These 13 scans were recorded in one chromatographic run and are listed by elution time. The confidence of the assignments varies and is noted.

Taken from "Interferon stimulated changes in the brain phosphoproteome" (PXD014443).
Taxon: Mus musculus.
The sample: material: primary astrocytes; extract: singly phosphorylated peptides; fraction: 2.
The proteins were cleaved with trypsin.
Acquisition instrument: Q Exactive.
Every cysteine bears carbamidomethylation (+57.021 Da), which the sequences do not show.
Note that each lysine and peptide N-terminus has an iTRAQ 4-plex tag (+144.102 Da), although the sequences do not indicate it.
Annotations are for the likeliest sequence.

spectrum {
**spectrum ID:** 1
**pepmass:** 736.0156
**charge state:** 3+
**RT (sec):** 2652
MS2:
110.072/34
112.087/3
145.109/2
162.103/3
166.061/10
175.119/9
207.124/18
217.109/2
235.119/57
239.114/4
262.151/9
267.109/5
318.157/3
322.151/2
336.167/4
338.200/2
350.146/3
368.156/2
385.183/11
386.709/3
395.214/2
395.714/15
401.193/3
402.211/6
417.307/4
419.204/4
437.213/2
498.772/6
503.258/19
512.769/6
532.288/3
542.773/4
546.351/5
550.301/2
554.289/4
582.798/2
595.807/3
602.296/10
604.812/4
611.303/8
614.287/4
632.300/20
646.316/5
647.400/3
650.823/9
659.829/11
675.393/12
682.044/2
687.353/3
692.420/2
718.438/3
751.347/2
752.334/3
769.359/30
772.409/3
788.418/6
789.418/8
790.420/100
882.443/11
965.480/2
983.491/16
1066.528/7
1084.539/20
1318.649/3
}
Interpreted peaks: H immonium = 110.07; R-NH3 immonium = 112.09; tag ion = 145.11; y(1)+ = 175.12; int PH-CO = 207.12; int PH = 235.12; int HT = 239.11; y(2)+ = 262.15; int HE = 267.11; int PHT-H2O = 318.16; int PHT = 336.17; b(3)++ = 338.20; int DPH = 350.15; int HET = 368.16; y(7)-H3PO4++ = 385.18; b(4)-H2O++ = 386.71; b(4)++ = 395.71; y(4)-H3PO4+ = 402.21; b(1)+ = 417.31; int PHTT = 437.21; y(5)-H3PO4+ = 503.26; b(6)++ = 512.77; y(10)-H3PO4++ = 542.77; b(2)+ = 546.35; int PHTTL = 550.30; b(7)-H2O++ = 554.29; b(8)-H2O++ = 604.81; y(11)-H3PO4++ = 611.30; y(6)-H3PO4+ = 632.30; a(3)+ = 647.40; y(12)-H3PO4++ = 659.83; b(3)+ = 675.39; y(7)-H3PO4+ = 769.36; b(4)-H2O+ = 772.41; b(4)+ = 790.42; y(8)-H3PO4+ = 882.44; y(9)-H3PO4+ = 983.49; y(10)-H3PO4+ = 1084.54; y(12)-H3PO4+ = 1318.65
Best candidate: KEEDPHTTLHETAS[Phospho]SR
Estimated confidence: 90%
Could also be: KEEDPHTTLHETASS[Phospho]R, probability 5%
Molecular formula: C83[13C]6H145N26[15N]2O35P | Calculated monoisotopic mass: 2205.0307 Da | Cleavages seen: 7 of 15 | Precursor neutral mass: 2205.025 Da

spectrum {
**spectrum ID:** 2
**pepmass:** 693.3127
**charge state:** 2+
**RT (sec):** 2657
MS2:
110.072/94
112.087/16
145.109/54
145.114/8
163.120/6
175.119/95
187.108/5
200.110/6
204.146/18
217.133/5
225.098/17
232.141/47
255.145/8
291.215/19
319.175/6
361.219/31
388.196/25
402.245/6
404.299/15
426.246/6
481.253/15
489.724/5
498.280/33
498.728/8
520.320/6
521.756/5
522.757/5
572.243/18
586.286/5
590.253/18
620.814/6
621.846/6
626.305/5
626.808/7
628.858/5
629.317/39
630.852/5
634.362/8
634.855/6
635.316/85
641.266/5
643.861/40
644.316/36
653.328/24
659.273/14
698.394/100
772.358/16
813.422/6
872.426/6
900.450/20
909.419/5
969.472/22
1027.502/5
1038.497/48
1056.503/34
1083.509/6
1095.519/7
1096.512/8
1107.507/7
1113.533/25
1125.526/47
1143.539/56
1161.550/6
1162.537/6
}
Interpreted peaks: H immonium = 110.07; R-NH3 immonium = 112.09; tag ion = 145.11; y(1)+ = 175.12; int SV = 187.11; a(1)+ = 204.15; int HS = 225.10; b(1)+ = 232.14; b(2)+ = 319.18; y(3)+ = 361.22; b(3)-H3PO4+ = 388.20; y(4)-NH3+ = 481.25; y(4)+ = 498.28; b(5)-H3PO4+ = 590.25; precursor-H3PO4++ = 644.32; y(6)+ = 698.39; y(7)+ = 813.42; y(8)+ = 900.45; y(9)-H3PO4+ = 969.47; y(10)-H3PO4+ = 1056.50; b(10)-H3PO4+ = 1113.53
Best candidate: SSS[Phospho]SDSIHSVR
Estimated confidence: 95%
Molecular formula: C49[13C]3H89N17[15N]O24P | Calculated monoisotopic mass: 1384.6106 Da | Cleavages seen: 8 of 10 | Precursor neutral mass: 1384.611 Da

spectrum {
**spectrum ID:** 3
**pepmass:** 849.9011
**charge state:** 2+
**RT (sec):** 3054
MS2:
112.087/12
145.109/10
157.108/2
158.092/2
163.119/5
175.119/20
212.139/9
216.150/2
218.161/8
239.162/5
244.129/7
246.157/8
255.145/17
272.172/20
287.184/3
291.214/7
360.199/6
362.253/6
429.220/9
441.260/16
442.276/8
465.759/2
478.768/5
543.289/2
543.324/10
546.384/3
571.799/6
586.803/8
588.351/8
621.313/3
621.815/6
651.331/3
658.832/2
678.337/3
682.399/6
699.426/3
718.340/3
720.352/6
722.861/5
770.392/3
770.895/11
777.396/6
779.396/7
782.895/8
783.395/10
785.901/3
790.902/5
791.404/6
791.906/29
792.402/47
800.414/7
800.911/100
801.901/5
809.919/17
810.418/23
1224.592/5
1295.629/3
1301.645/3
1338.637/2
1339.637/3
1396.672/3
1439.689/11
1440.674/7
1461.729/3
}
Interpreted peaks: R-NH3 immonium = 112.09; tag ion = 145.11; y(1)-H2O+ = 157.11; y(1)-NH3+ = 158.09; y(1)+ = 175.12; a(1)+ = 218.16; b(1)+ = 246.16; y(2)-NH3+ = 255.15; y(2)+ = 272.17; b(2)+ = 360.20; b(3)-H3PO4+ = 429.22; y(4)+ = 442.28; y(8)++ = 478.77; y(9)++ = 543.29; y(5)+ = 543.32; y(10)++ = 586.80; y(11)-H3PO4++ = 621.31; y(12)-H3PO4++ = 678.34; y(6)-NH3+ = 682.40; y(6)+ = 699.43; precursor-H3PO4++ = 800.91
Best candidate: TNS[Phospho]SEQERTGLPR
Estimated confidence: 95%
Could also be: TNSS[Phospho]EQERTGLPR, probability 5%
Molecular formula: C62[13C]3H112N22[15N]O28P | Calculated monoisotopic mass: 1697.7856 Da | Cleavages seen: 10 of 12 | Precursor neutral mass: 1697.788 Da

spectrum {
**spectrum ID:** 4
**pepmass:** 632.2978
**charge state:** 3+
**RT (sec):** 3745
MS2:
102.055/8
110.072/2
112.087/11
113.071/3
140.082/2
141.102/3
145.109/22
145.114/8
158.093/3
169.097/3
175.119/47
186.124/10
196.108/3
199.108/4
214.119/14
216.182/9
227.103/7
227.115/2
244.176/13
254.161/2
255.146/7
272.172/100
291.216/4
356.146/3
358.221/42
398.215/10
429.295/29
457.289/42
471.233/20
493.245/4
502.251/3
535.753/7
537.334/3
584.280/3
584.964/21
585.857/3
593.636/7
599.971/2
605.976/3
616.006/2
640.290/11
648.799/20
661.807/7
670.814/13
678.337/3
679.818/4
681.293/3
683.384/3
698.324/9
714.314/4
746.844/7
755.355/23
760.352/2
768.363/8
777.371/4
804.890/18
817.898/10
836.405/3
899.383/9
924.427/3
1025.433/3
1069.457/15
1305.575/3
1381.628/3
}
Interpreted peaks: E immonium = 102.06; R-NH3 immonium = 112.09; tag ion = 145.11; y(1)-NH3+ = 158.09; y(1)+ = 175.12; int NV-CO = 186.12; int PE-CO = 199.11; int NV = 214.12; a(1)+ = 216.18; int PE = 227.10; b(1)+ = 244.18; y(2)-H2O+ = 254.16; y(2)-NH3+ = 255.15; y(2)+ = 272.17; int PEE = 356.15; b(2)+ = 358.22; a(3)+ = 429.30; b(3)+ = 457.29; y(9)-H3PO4++ = 493.25; y(12)-H3PO4++ = 670.81; b(11)++ = 678.34; b(5)+ = 683.38; y(14)-H3PO4++ = 777.37
Best candidate: VNVPEESRNGETS[Phospho]PR
Estimated confidence: 90%
Molecular formula: C71[13C]3H124N24[15N]O31P | Calculated monoisotopic mass: 1893.8704 Da | Cleavages seen: 7 of 14 | Precursor neutral mass: 1893.872 Da

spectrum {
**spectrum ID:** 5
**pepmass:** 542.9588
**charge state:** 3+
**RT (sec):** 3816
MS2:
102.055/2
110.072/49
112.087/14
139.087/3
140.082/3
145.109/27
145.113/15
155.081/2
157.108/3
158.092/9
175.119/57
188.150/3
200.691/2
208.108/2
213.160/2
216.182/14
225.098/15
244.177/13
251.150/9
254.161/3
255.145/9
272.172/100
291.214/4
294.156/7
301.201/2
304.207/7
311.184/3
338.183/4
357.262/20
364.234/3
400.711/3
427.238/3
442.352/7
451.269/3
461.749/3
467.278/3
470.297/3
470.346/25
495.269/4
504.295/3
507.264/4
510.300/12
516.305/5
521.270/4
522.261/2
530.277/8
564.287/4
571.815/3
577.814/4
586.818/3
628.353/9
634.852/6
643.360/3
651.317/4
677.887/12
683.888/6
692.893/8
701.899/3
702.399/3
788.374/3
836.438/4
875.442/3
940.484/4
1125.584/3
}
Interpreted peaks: H immonium = 110.07; R-NH3 immonium = 112.09; tag ion = 145.11; int PG = 155.08; y(1)-H2O+ = 157.11; y(1)-NH3+ = 158.09; y(1)+ = 175.12; a(1)+ = 216.18; b(1)+ = 244.18; int LH = 251.15; y(2)-H2O+ = 254.16; y(2)-NH3+ = 255.15; y(2)+ = 272.17; b(4)++ = 304.21; int PGR = 311.18; b(2)+ = 357.26; int LLH = 364.23; y(8)++ = 427.24; a(3)+ = 442.35; y(9)-H3PO4++ = 461.75; b(3)+ = 470.35; int PGRPS = 495.27; precursor-H3PO4+++ = 510.30; y(10)-H3PO4++ = 530.28; y(11)-H3PO4++ = 586.82; y(12)-H3PO4++ = 643.36; b(12)-H3PO4++ = 677.89; y(8)-NH3+ = 836.44
Best candidate: VLLHS[Phospho]PGRPSSPR
Estimated confidence: 95%
Molecular formula: C65[13C]3H116N22[15N]O21P | Calculated monoisotopic mass: 1625.8525 Da | Cleavages seen: 7 of 12 | Precursor neutral mass: 1625.855 Da

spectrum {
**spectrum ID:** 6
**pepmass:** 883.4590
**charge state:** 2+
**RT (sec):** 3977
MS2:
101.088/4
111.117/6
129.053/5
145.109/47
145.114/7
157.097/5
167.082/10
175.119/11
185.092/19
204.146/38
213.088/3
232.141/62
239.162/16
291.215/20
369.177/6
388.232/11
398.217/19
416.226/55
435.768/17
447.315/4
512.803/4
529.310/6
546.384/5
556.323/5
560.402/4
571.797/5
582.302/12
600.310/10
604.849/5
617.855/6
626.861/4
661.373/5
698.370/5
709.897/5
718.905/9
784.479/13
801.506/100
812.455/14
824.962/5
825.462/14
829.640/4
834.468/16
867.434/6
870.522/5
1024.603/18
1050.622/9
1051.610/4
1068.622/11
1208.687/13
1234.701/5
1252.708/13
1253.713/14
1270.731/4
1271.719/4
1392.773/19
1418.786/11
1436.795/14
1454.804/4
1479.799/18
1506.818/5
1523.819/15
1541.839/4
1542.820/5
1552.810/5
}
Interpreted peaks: tag ion = 145.11; int PS-CO = 157.10; int PS-H2O = 167.08; int PS = 185.09; a(1)+ = 204.15; b(1)+ = 232.14; y(1)+ = 291.22; int PSPS = 369.18; a(3)+ = 388.23; b(3)-H2O+ = 398.22; b(3)+ = 416.23; y(7)-H3PO4++ = 435.77; y(2)+ = 447.32; y(3)+ = 560.40; b(5)-H2O+ = 582.30; b(5)+ = 600.31; y(11)-H3PO4++ = 626.86; y(13)-H3PO4++ = 718.91; y(6)-NH3+ = 784.48; y(6)+ = 801.51; precursor-H3PO4++ = 834.47; b(8)-H3PO4+ = 867.43; y(7)-H3PO4+ = 870.52; y(9)-H3PO4+ = 1068.62; y(11)-H3PO4+ = 1252.71; y(11)-H3PO4+ iso1 = 1253.71; y(13)-H3PO4+ = 1436.80
Best candidate: SPSPSPTS[Phospho]PGSLRK
Estimated confidence: 99%
Molecular formula: C67[13C]6H125N20[15N]2O26P | Calculated monoisotopic mass: 1764.9015 Da | Cleavages seen: 7 of 13 | Precursor neutral mass: 1764.903 Da

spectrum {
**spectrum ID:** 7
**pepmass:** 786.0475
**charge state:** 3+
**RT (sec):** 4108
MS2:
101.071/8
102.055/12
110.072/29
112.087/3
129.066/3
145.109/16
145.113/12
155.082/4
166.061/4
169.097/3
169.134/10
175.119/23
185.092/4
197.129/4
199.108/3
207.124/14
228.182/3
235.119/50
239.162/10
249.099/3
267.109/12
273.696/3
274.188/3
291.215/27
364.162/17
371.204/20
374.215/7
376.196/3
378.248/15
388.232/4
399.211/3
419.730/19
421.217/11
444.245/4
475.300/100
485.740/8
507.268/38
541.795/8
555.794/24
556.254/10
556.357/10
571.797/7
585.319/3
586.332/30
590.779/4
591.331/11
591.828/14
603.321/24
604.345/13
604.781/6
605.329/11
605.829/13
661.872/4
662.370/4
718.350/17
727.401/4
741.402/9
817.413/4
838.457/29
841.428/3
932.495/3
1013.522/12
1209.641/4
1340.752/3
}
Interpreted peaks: E immonium = 102.06; H immonium = 110.07; tag ion = 145.11; int PV-CO = 169.13; int PS = 185.09; int PV = 197.13; int PH-CO = 207.12; int PH = 235.12; int HE-H2O = 249.10; int HE = 267.11; y(1)-NH3+ = 274.19; y(1)+ = 291.22; int PHE = 364.16; y(5)++ = 371.20; y(2)+ = 378.25; b(3)-H3PO4+ = 399.21; y(6)++ = 419.73; b(6)-H3PO4++ = 444.25; y(3)+ = 475.30; b(8)-H3PO4++ = 556.25; y(4)-H2O+ = 586.33; y(4)+ = 604.35; b(9)-H3PO4++ = 604.78; y(5)+ = 741.40; y(6)+ = 838.46
Best candidate: ANS[Phospho]KSEGS[Phospho]PVLPHEPSK
Estimated confidence: 65%
Could also be: ANSKS[Phospho]EGS[Phospho]PVLPHEPSK, probability 25%; ANS[Phospho]KS[Phospho]EGSPVLPHEPSK, probability 5%
Precursor neutral mass: 2355.121 Da

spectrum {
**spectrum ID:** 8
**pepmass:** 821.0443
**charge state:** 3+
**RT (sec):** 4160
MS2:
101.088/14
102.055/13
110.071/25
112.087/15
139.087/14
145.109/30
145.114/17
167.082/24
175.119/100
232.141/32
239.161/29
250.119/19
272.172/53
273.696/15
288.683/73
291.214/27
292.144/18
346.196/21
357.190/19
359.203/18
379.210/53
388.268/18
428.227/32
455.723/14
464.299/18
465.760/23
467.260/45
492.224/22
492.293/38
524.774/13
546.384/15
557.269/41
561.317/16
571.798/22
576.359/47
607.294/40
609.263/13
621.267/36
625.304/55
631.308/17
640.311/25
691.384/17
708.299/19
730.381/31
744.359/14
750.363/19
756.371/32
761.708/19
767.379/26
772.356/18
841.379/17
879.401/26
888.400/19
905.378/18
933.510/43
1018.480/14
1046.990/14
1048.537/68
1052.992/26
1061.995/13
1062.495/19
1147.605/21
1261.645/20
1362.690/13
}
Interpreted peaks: E immonium = 102.06; R-NH3 immonium = 112.09; tag ion = 145.11; y(1)+ = 175.12; y(3)++ = 288.68; b(1)+ = 292.14; y(4)++ = 346.20; y(6)++ = 467.26; y(7)++ = 524.77; y(3)+ = 576.36; y(4)+ = 691.38; y(11)++ = 730.38; y(6)+ = 933.51; y(7)+ = 1048.54; y(8)+ = 1147.61; y(9)+ = 1261.65; y(10)+ = 1362.69
Best candidate: M[Oxidation]QAES[Phospho]QSPTNVDLEDKER
Estimated confidence: 75%
Could also be: M[Oxidation]QAESQS[Phospho]PTNVDLEDKER, probability 20%
Precursor neutral mass: 2460.111 Da

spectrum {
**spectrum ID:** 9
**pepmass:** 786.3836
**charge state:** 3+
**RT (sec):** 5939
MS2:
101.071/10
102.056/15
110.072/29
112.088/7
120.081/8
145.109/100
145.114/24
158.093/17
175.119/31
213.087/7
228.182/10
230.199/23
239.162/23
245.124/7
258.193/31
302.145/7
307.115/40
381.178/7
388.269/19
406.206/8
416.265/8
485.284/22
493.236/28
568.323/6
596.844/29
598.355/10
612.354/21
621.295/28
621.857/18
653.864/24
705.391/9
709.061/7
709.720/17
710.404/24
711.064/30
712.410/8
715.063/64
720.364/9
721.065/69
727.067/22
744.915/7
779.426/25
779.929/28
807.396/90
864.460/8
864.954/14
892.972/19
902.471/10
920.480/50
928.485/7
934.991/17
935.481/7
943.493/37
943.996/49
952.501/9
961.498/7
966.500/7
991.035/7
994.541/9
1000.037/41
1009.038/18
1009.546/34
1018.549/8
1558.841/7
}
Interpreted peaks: Q immonium = 101.07; R-NH3 immonium = 112.09; tag ion = 145.11; y(1)-NH3+ = 158.09; y(1)+ = 175.12; a(1)+ = 230.20; y(2)-NH3+ = 245.12; b(1)+ = 258.19; y(3)-NH3+ = 302.15; a(3)+ = 388.27; y(4)+ = 406.21; b(3)+ = 416.27; b(4)-H3PO4+ = 485.28; y(5)+ = 493.24; y(10)++ = 596.84; y(6)+ = 621.30; y(11)++ = 653.86; y(12)++ = 710.40; y(7)+ = 720.36; y(13)-H3PO4++ = 744.92; y(8)+ = 807.40; y(9)-H2O+ = 902.47; y(9)+ = 920.48
Best candidate: LTGS[Phospho]TSS[Phospho]LNKLSVQSSGSR
Estimated confidence: 50%
Could also be: LTGSTS[Phospho]S[Phospho]LNKLSVQSSGSR, probability 20%; LTGST[Phospho]SS[Phospho]LNKLSVQSSGSR, probability 10%; LTGS[Phospho]TS[Phospho]SLNKLSVQSSGSR, probability 5%
Precursor neutral mass: 2356.129 Da

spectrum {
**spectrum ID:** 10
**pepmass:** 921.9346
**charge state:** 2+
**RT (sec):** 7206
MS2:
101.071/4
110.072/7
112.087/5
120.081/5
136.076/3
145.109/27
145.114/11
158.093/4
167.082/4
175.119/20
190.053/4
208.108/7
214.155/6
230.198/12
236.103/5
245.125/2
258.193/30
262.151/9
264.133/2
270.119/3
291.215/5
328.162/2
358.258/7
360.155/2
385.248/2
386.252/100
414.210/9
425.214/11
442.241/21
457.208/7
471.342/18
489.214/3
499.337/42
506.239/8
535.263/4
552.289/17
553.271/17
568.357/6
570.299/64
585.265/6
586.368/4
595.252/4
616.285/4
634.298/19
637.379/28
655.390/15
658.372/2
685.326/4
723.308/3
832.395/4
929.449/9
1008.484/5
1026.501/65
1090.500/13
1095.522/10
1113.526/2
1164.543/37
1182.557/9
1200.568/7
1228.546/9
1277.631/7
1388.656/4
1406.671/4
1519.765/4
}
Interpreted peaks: Q immonium = 101.07; R-NH3 immonium = 112.09; F immonium = 120.08; tag ion = 145.11; y(1)-NH3+ = 158.09; y(1)+ = 175.12; a(1)+ = 230.20; y(2)-NH3+ = 245.13; b(1)+ = 258.19; y(2)+ = 262.15; a(2)+ = 358.26; int PFD = 360.16; b(2)+ = 386.25; y(4)-CH4SO+ = 442.24; int PPFD = 457.21; a(3)+ = 471.34; y(4)-NH3+ = 489.21; b(3)+ = 499.34; y(4)+ = 506.24; b(4)-H2O+ = 568.36; y(5)-CH4SO+ = 570.30; int PPFDQ = 585.27; b(4)+ = 586.37; y(5)-H2O+ = 616.29; y(5)+ = 634.30; b(5)-H3PO4+ = 655.39; y(6)-CH4SO+ = 685.33; y(7)-CH4SO+ = 832.40; y(8)-CH4SO+ = 929.45; y(9)-CH4SO+ = 1026.50; y(9)+ = 1090.50
Best candidate: LQISS[Phospho]PPFDQPM[Oxidation]SR
Estimated confidence: 98%
Molecular formula: C74[13C]3H124N20[15N]O27PS | Calculated monoisotopic mass: 1841.8505 Da | Cleavages seen: 9 of 13 | Precursor neutral mass: 1841.855 Da

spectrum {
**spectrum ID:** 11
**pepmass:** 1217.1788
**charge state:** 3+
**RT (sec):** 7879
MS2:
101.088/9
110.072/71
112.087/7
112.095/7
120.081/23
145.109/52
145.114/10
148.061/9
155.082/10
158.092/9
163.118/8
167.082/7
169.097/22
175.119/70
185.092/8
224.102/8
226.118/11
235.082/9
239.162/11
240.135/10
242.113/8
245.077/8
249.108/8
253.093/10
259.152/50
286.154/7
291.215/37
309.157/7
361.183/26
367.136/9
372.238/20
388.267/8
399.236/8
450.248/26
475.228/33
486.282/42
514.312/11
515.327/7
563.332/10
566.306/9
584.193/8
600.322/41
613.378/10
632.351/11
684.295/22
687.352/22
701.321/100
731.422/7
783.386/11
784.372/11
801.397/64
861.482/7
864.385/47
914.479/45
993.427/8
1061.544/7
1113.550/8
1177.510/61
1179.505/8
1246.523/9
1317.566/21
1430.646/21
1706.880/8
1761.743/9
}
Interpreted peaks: H immonium = 110.07; R-NH3 immonium = 112.09; F immonium = 120.08; tag ion = 145.11; y(1)-NH3+ = 158.09; int PS-H2O = 167.08; y(1)+ = 175.12; int PS = 185.09; int ED = 245.08; int HD = 253.09; b(1)+ = 259.15; y(2)-H2O+ = 286.15; y(3)+ = 361.18; int NHD = 367.14; b(2)+ = 372.24; y(4)+ = 475.23; b(3)+ = 486.28; b(4)+ = 600.32; y(6)-NH3+ = 684.30; b(5)+ = 687.35; y(6)+ = 701.32; b(6)-H2O+ = 783.39; b(6)-NH3+ = 784.37; b(6)+ = 801.40; y(7)+ = 864.39; b(7)+ = 914.48; y(8)+ = 993.43; b(8)+ = 1061.54; y(10)+ = 1177.51; y(11)-H3PO4+ = 1246.52; y(12)-H3PO4+ = 1317.57; y(13)-H3PO4+ = 1430.65; y(16)-H3PO4+ = 1761.74
Best candidate: NLNNSNLFS[Phospho]PVNHDSEDLAS[Phospho]PSEYPENGER
Estimated confidence: 95%
Molecular formula: C144[13C]3H223N42[15N]O62P2 | Calculated monoisotopic mass: 3648.5165 Da | Cleavages seen: 15 of 29 | Precursor neutral mass: 3648.515 Da

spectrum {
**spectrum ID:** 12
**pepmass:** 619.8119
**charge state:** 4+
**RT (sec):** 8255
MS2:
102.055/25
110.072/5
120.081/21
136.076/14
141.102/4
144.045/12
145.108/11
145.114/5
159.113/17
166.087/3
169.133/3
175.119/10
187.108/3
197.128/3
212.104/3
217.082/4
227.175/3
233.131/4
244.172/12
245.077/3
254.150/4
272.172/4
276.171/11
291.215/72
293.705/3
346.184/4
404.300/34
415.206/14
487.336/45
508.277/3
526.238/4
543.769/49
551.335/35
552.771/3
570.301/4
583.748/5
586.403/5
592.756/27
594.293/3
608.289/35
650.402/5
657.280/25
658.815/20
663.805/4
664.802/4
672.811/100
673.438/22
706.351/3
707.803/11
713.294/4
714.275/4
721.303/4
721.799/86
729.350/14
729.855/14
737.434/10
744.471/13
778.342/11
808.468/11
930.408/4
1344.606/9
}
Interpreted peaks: E immonium = 102.06; tag ion = 145.11; int SV-CO = 159.11; int SV = 187.11; int TD = 217.08; int IL = 227.18; y(3)-CH4SO++ = 244.17; int DE = 245.08; y(3)++ = 276.17; y(1)+ = 291.22; b(2)+ = 346.18; y(2)+ = 404.30; b(3)-H3PO4+ = 415.21; y(3)-CH4SO+ = 487.34; b(8)-H2O++ = 526.24; b(9)-H3PO4++ = 543.77; y(3)+ = 551.34; b(9)-H2O++ = 583.75; y(4)-CH4SO+ = 586.40; b(9)++ = 592.76; b(10)-H3PO4++ = 608.29; y(4)+ = 650.40; b(10)++ = 657.28; b(11)-H3PO4++ = 672.81; y(5)-CH4SO+ = 673.44; b(11)++ = 721.80; b(12)-H3PO4++ = 729.35; b(12)-H3PO4++ iso1 = 729.86; y(5)+ = 737.43; y(6)-CH4SO+ = 744.47; b(12)++ = 778.34; y(6)+ = 808.47; b(11)-H3PO4+ = 1344.61
Best candidate: SNS[Phospho]GRELTDEEILASVM[Oxidation]IK
Estimated confidence: 65%
Could also be: SNSGRELT[Phospho]DEEILASVM[Oxidation]IK, probability 25%; S[Phospho]NSGRELTDEEILASVM[Oxidation]IK, probability 5%
Precursor neutral mass: 2475.218 Da

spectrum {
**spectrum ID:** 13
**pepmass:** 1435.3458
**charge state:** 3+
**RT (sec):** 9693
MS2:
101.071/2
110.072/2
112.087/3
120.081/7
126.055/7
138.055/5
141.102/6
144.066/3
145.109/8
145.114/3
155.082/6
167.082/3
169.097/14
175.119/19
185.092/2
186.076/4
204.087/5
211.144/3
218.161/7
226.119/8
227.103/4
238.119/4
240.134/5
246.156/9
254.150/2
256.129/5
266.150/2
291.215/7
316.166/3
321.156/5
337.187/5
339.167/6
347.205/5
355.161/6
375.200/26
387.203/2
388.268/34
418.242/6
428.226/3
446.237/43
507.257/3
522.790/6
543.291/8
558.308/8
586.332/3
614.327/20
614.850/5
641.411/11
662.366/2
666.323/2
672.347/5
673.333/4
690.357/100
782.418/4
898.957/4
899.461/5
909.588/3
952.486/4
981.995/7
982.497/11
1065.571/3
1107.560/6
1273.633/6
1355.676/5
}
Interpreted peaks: Q immonium = 101.07; R-NH3 immonium = 112.09; F immonium = 120.08; int AP-CO = 141.10; tag ion = 145.11; int PG = 155.08; int AP = 169.10; y(1)+ = 175.12; int IP = 211.14; a(1)+ = 218.16; int PQ = 226.12; int GPT-H2O = 238.12; int APA = 240.13; b(1)+ = 246.16; int GPT = 256.13; int PAP = 266.15; int PAF = 316.17; int APAP = 337.19; a(2)+ = 347.21; int PQE = 355.16; b(2)+ = 375.20; int PAFA = 387.20; a(3)+ = 418.24; b(3)-H2O+ = 428.23; b(3)+ = 446.24; b(4)+ = 543.29; a(5)+ = 586.33; b(5)+ = 614.33; int PPWAVD = 666.32; y(6)-H2O+ = 672.35; y(6)-NH3+ = 673.33; y(6)+ = 690.36; b(7)+ = 782.42; y(16)++ = 898.96; y(16)++ iso1 = 899.46; b(9)-H3PO4+ = 952.49; y(18)-H3PO4++ = 982.00; y(18)-H3PO4++ iso1 = 982.50; b(10)-H3PO4+ = 1065.57; y(12)+ = 1355.68
Best candidate: TEAPAPAS[Phospho]TIPQESWPGPTTPS[Phospho]PTSRPPWAVDPAFAER
Estimated confidence: 25%
Could also be: TEAPAPASTIPQESWPGPTT[Phospho]PS[Phospho]PTSRPPWAVDPAFAER, probability 20%; TEAPAPAST[Phospho]IPQESWPGPTTPS[Phospho]PTSRPPWAVDPAFAER, probability 15%; TEAPAPASTIPQES[Phospho]WPGPTTPS[Phospho]PTSRPPWAVDPAFAER, probability 10%; something else, probability 30%
Precursor neutral mass: 4303.016 Da